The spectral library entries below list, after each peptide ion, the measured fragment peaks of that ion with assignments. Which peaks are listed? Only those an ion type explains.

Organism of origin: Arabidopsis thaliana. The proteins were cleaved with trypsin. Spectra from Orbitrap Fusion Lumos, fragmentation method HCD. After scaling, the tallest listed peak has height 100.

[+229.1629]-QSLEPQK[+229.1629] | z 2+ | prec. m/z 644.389
601.3873:100 y3 / 687.3875:68 b4 / 230.1705:67 whole tag / 358.2293:30 b1 / 376.2763:28 y1 /
445.2614:25 b2 / 930.5412:22 y6 / 635.3824:19 precursor-18^2 / 558.3457:18 b3 / 730.4296:14 y4 /
659.3939:12 a4 / 330.2345:12 a1 / 530.3503:9 a3 / 712.4183:7 y4-18 / 843.5128:6 y5 /
912.5001:5 b6 / 417.2663:4 a2 / 540.3317:3 b3-18 / 504.3354:3 y2 / 784.4364:3 b5 /
226.1187:2 internal PQ / 201.1232:2 internal SL
Match probability: 0.99